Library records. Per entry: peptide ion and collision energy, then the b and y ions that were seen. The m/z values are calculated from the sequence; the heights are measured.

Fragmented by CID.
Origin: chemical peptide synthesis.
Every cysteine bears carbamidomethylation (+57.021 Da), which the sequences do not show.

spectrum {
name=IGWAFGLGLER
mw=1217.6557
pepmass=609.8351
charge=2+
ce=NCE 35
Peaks
175.119 = 10 "y(1)"
294.179 = 20 "y(5)^2+"
304.162 = 80 "y(2)"
357.192 = 200 "b(3)"
396.224 = 10 "y(7)^2+"
417.246 = 100 "y(3)"
428.229 = 350 "b(4)"
474.267 = 580 "y(4)"
524.782 = 540 "y(9)^2+"
553.293 = 60 "y(10)^2+"
575.298 = 350 "b(5)"
587.351 = 190 "y(5)"
632.319 = 100 "b(6)"
644.373 = 870 "y(6)"
745.403 = 250 "b(7)"
791.441 = 1000 "y(7)"
802.425 = 50 "b(8)"
862.478 = 530 "y(8)"
915.509 = 60 "b(9)"
1044.551 = 80 "b(10)"
1048.557 = 60 "y(9)"
1105.579 = 110 "y(10)"
}

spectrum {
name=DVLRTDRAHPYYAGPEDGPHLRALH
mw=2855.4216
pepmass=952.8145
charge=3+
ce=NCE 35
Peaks
532.783 = 20 "b(9)^2+"
585.336 = 20 "b(5)"
662.841 = 20 "b(11)^2+"
700.362 = 130 "b(6)"
744.373 = 30 "b(12)^2+"
746.442 = 10 "y(6)"
779.892 = 40 "b(13)^2+"
808.402 = 40 "b(14)^2+"
843.495 = 30 "y(7)"
848.416 = 10 "y(15)^2+"
856.464 = 10 "b(7)"
896.942 = 40 "y(16)^2+"
900.516 = 640 "y(8)"
921.450 = 260 "b(16)^2+"
927.501 = 20 "b(8)"
978.964 = 1000 "b(17)^2+"
1007.474 = 20 "b(18)^2+"
1015.543 = 40 "y(9)"
1064.560 = 10 "b(9)"
1079.041 = 140 "y(19)^2+"
1241.639 = 20 "y(11)"
1298.660 = 30 "y(12)"
1351.183 = 20 "b(24)^2+"
1369.697 = 20 "y(13)"
}

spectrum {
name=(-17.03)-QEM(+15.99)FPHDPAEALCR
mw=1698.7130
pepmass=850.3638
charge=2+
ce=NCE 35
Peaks
335.150 = 20 "y(2)"
388.117 = 140 "b(3)"
448.234 = 20 "y(3)"
519.271 = 110 "y(4)"
535.186 = 80 "b(4)"
583.275 = 380 "y(10)^2+"
648.313 = 50 "y(5)"
656.809 = 40 "y(11)^2+"
719.350 = 20 "y(6)"
730.326 = 60 "y(12)^2+"
769.297 = 110 "b(6)"
816.403 = 1000 "y(7)"
884.324 = 390 "b(7)"
931.430 = 260 "y(8)"
1052.414 = 30 "b(9)"
1068.489 = 80 "y(9)"
1165.542 = 250 "y(10)"
1181.457 = 70 "b(10)"
1252.494 = 30 "b(11)"
1365.578 = 30 "b(12)"
1525.609 = 20 "b(13)"
}

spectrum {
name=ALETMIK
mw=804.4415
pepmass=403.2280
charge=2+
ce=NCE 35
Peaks
147.113 = 30 "y(1)"
185.128 = 290 "b(2)"
260.197 = 20 "y(2)"
314.171 = 30 "b(3)"
367.709 = 40 "y(6)^2+"
391.237 = 20 "y(3)"
492.285 = 130 "y(4)"
546.259 = 10 "b(5)"
621.328 = 1000 "y(5)"
659.343 = 50 "b(6)"
734.412 = 20 "y(6)"
}

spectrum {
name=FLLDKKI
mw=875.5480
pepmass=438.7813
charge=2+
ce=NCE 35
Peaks
132.102 = 44 "y(1)"
260.197 = 89 "y(2)"
261.160 = 467 "b(2)"
309.186 = 78 "b(5)^2+"
365.247 = 233 "y(6)^2+"
373.234 = 122 "b(6)^2+"
374.244 = 122 "b(3)"
388.292 = 411 "y(3)"
489.271 = 244 "b(4)"
503.319 = 211 "y(4)"
616.403 = 1000 "y(5)"
617.366 = 411 "b(5)"
729.487 = 144 "y(6)"
745.461 = 122 "b(6)"
}

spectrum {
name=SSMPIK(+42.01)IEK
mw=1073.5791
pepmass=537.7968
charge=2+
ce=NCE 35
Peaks
175.071 = 60 "b(2)"
276.155 = 20 "y(2)"
306.112 = 50 "b(3)"
385.245 = 150 "y(6)^2+"
389.239 = 40 "y(3)"
403.165 = 10 "b(4)"
450.765 = 480 "y(7)^2+"
464.744 = 10 "b(8)^2+"
494.281 = 30 "y(8)^2+"
516.249 = 50 "b(5)"
559.345 = 40 "y(4)"
672.429 = 30 "y(5)"
686.354 = 30 "b(6)"
769.482 = 1000 "y(6)"
799.438 = 30 "b(7)"
900.522 = 140 "y(7)"
928.481 = 130 "b(8)"
}

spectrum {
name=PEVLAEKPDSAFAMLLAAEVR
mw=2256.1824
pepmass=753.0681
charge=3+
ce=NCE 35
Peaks
227.103 = 20 "b(2)"
274.187 = 210 "y(2)"
326.171 = 80 "b(3)"
386.240 = 20 "y(7)^2+"
403.230 = 310 "y(3)"
439.255 = 90 "b(4)"
451.760 = 20 "y(8)^2+"
474.267 = 870 "y(4)"
490.258 = 20 "b(9)^2+"
510.292 = 80 "b(5)"
545.304 = 1000 "y(5)"
560.813 = 20 "y(10)^2+"
569.293 = 20 "b(11)^2+"
639.335 = 480 "b(6)"
642.827 = 40 "b(12)^2+"
658.388 = 690 "y(6)"
678.346 = 200 "b(13)^2+"
697.361 = 20 "y(13)^2+"
743.866 = 110 "b(14)^2+"
767.430 = 180 "b(7)"
771.472 = 270 "y(7)"
800.408 = 650 "b(15)^2+"
809.935 = 20 "y(15)^2+"
856.950 = 700 "b(16)^2+"
864.483 = 20 "b(8)"
874.456 = 50 "y(16)^2+"
892.469 = 740 "b(17)^2+"
902.513 = 190 "y(8)"
909.975 = 30 "y(17)^2+"
927.987 = 360 "b(18)^2+"
973.550 = 120 "y(9)"
979.509 = 30 "b(9)"
992.508 = 320 "b(19)^2+"
1016.051 = 90 "y(19)^2+"
1042.043 = 210 "b(20)^2+"
1066.542 = 20 "b(10)"
1120.618 = 10 "y(10)"
1137.579 = 50 "b(11)"
1284.647 = 40 "b(12)"
1355.684 = 30 "b(13)"
}

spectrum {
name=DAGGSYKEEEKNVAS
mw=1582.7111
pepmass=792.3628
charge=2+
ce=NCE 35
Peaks
244.093 = 20 "b(3)"
301.114 = 40 "b(4)"
388.146 = 70 "b(5)"
390.198 = 40 "y(4)"
453.214 = 30 "y(8)^2+"
469.199 = 20 "b(9)^2+"
517.262 = 10 "y(9)^2+"
518.293 = 100 "y(5)"
533.720 = 30 "b(10)^2+"
551.210 = 90 "b(6)"
597.767 = 170 "b(11)^2+"
598.793 = 60 "y(10)^2+"
642.309 = 50 "y(11)^2+"
647.336 = 410 "y(6)"
654.789 = 310 "b(12)^2+"
670.820 = 120 "y(12)^2+"
679.305 = 70 "b(7)"
699.331 = 200 "y(13)^2+"
704.323 = 780 "b(13)^2+"
734.849 = 710 "y(14)^2+"
739.842 = 1000 "b(14)^2+"
776.378 = 120 "y(7)"
808.347 = 110 "b(8)"
905.421 = 110 "y(8)"
937.390 = 290 "b(9)"
1033.516 = 110 "y(9)"
1066.432 = 400 "b(10)"
1194.527 = 240 "b(11)"
1196.579 = 60 "y(10)"
1283.611 = 40 "y(11)"
1308.570 = 20 "b(12)"
1397.654 = 10 "y(13)"
}

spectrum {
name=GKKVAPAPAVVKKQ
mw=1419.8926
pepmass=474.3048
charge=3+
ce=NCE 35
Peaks
147.076 = 40 "y(1)"
186.124 = 100 "b(2)"
251.671 = 30 "y(4)^2+"
275.171 = 50 "y(2)"
291.192 = 10 "b(6)^2+"
301.205 = 60 "y(5)^2+"
314.219 = 50 "b(3)"
326.711 = 100 "b(7)^2+"
336.724 = 20 "y(6)^2+"
375.237 = 130 "b(8)^2+"
385.250 = 1000 "y(7)^2+"
403.266 = 70 "y(3)"
410.756 = 140 "b(9)^2+"
413.287 = 240 "b(4)"
420.769 = 60 "y(8)^2+"
460.290 = 250 "b(10)^2+"
484.324 = 70 "b(5)"
502.335 = 210 "y(4)"
504.814 = 280 "y(10)^2+"
509.824 = 30 "b(11)^2+"
554.348 = 250 "y(11)^2+"
573.872 = 50 "b(12)^2+"
581.377 = 40 "b(6)"
601.403 = 210 "y(5)"
618.395 = 480 "y(12)^2+"
637.919 = 290 "b(13)^2+"
652.414 = 330 "b(7)"
672.440 = 140 "y(6)"
769.493 = 130 "y(7)"
820.504 = 30 "b(9)"
937.583 = 20 "y(9)"
1018.641 = 10 "b(11)"
}